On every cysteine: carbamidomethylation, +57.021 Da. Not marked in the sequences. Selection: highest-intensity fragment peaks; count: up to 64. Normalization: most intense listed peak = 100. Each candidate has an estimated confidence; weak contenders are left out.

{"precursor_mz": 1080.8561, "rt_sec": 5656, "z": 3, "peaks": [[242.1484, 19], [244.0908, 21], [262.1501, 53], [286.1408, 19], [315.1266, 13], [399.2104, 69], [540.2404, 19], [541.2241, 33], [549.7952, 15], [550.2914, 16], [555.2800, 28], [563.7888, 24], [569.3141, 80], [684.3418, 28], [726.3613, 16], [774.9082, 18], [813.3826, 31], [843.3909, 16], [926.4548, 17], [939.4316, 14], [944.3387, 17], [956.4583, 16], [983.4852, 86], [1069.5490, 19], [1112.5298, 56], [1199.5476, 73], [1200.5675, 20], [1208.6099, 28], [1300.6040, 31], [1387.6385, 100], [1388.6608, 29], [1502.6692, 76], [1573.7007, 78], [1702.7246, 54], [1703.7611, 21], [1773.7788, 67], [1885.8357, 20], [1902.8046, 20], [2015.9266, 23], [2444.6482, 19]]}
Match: QDAKDPTSLLGVLQAEADSTSEGLEDAVHSR picked at isotope +1, moderate; QDAKDPTSLLGVLQ(deam)AEADSTSEGLEDAVHSR, very low
Deamidation and a 13C precursor both add about 1 Da.
Assignments for the first candidate: y2 = 262.1501, y3 = 399.2104, y5 = 569.3141, y6 = 684.3418, y7 = 813.3826, y8 = 926.4548, y9 = 983.4852, y10 = 1112.5298, y11 = 1199.5476, y12 = 1300.6040, y13 = 1387.6385, y14 = 1502.6692, y15 = 1573.7007, y16 = 1702.7246, y17 = 1773.7788, b2 = 244.0908, b3 = 315.1266, b8 = 843.3909, b9 = 956.4583, b10 = 1069.5490, b11++ = 563.7888, b5-H2O = 540.2404, b5-NH3 = 541.2241, b9-NH3 = 939.4316, b11-NH3++ = 555.2800, b12-NH3 = 1208.6099, internal LQ = 242.1484, internal PTS = 286.1408

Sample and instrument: The sample originates from Homo sapiens. The protease here was trypsin. Fragmentation = HCD.